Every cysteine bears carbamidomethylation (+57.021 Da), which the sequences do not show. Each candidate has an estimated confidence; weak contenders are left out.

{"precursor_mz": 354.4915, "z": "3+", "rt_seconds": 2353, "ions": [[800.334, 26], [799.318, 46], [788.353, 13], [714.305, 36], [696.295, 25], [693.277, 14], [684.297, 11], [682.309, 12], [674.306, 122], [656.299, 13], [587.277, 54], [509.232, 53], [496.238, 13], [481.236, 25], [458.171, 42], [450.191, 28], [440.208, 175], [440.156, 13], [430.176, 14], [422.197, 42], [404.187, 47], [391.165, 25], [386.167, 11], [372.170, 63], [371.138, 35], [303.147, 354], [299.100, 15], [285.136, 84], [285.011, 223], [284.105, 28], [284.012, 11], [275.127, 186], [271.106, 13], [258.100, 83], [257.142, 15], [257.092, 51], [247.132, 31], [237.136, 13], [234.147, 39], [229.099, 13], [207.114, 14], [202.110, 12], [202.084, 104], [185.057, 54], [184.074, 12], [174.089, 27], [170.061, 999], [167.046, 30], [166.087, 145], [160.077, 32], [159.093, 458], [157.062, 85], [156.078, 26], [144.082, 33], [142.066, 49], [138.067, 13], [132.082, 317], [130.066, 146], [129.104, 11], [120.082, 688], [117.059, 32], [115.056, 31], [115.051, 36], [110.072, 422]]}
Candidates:
1. WSNSFHHF (very high, 99%)
PTMs: none
Share of listed intensity explained: 53%
Protein match: Mitogen-activated protein kinase kinase kinase kinase 3 (MAP4K3, Q8IVH8)
Species: Homo sapiens
Observed mass: 1060.453 Da
Assignments:
110.072 → Imm-H
120.082 → Imm-F
159.093 → Imm-W
166.087 → y1
174.089 → SN-CO internal
184.074 → SN-H2O internal
202.084 → SN internal
247.132 → HH-CO internal
275.127 → HH internal
285.136 → y2-H2O
303.147 → y2
371.138 → b3-NH3
372.170 → SFH internal
386.167 → y6-NH3^2
422.197 → y3-H2O
440.208 → y3
458.171 → b4-NH3
509.232 → SFHH internal
587.277 → y4
656.299 → y5-H2O
674.306 → y5
788.353 → y6

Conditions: This one is from Homo sapiens. Tandem mass spectra were obtained by HCD.